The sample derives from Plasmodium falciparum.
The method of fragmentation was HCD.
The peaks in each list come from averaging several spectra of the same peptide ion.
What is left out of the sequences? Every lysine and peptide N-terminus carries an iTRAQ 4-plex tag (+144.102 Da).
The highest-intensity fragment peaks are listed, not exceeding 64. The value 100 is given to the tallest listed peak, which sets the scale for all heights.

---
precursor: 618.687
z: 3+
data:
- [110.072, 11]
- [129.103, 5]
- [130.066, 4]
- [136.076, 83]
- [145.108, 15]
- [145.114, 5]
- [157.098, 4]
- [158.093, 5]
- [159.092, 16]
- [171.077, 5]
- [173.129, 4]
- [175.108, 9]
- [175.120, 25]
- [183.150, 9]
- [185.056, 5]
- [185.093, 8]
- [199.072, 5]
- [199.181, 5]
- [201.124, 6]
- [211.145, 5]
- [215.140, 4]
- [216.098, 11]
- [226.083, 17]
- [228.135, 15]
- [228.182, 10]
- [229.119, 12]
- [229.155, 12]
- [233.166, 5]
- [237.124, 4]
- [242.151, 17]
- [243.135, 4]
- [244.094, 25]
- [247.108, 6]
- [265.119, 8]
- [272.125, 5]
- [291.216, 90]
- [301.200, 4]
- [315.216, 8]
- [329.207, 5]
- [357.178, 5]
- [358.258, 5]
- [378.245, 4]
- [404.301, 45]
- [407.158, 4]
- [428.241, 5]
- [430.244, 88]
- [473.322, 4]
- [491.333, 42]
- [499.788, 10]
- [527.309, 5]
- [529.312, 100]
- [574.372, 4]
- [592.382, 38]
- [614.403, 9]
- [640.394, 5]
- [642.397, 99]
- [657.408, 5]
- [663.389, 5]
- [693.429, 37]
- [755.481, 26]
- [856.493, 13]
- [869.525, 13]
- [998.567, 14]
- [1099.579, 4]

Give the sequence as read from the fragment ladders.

Precursor record: m/z 618.687 | charge 3+ | neutral mass 1853.039 Da.

The y series goes from the C-terminus, and its starting value is water plus a proton (19.018):
y1 291.216: +272.198 = K(+144.10)
y2 404.301: +113.085 = L/I
y3 491.333: +87.032 = S
y4 592.382: +101.049 = T
y5 693.429: +101.047 = T
y6 856.493: +163.064 = Y
y8 1099.579: +243.086 = possibly D + Q, or E + N, or G + W
From the final y ion to the full peptide (MH+): 754.47 = an unassigned stretch

The b-ion series, read from the N-terminus, with a start of 1.007 (one proton):
b2 315.216: +314.209 = possibly A + V, or G + L/I, after taking off the terminal +144.10
b3 430.244: +115.028 = D
b4 529.312: +99.068 = V
b5 642.397: +113.085 = L/I
b6 755.481: +113.084 = L/I
b7 869.525: +114.044 = N
b8 998.567: +129.042 = E

So far the sequence reads (314.209 Da)DVLLNEYTTSLK, with masses in place of the unread parts. Any L could be I.

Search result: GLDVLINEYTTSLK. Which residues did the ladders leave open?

314.209 Da is (+144.10)-GL, whose residues add up to 314.208.
Calculated mass 1853.039 Da; observed 1853.039 Da.

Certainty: very high
Assigned peaks: 291.216 -> y1+, 404.301 -> y2+, 491.333 -> y3+, 592.382 -> y4+, 693.429 -> y5+, 856.493 -> y6+, 1099.579 -> y8+, 315.216 -> b2+, 430.244 -> b3+, 529.312 -> b4+, 642.397 -> b5+, 755.481 -> b6+, 869.525 -> b7+, 998.567 -> b8+, 473.322 -> y3-H2O+, 574.372 -> y4-H2O+, 614.403 -> a5+, 173.129 -> int SL-CO, 201.124 -> int SL, 216.098 -> int NE-CO, 226.083 -> int NE-H2O, 228.135 -> int IN, 229.119 -> int LD, 237.124 -> int YT-CO, 244.094 -> int NE, 247.108 -> int YT-H2O, 265.119 -> int YT, 357.178 -> int INE, 407.158 -> int NEY, 136.076 -> imm. Y, 145.108 -> whole tag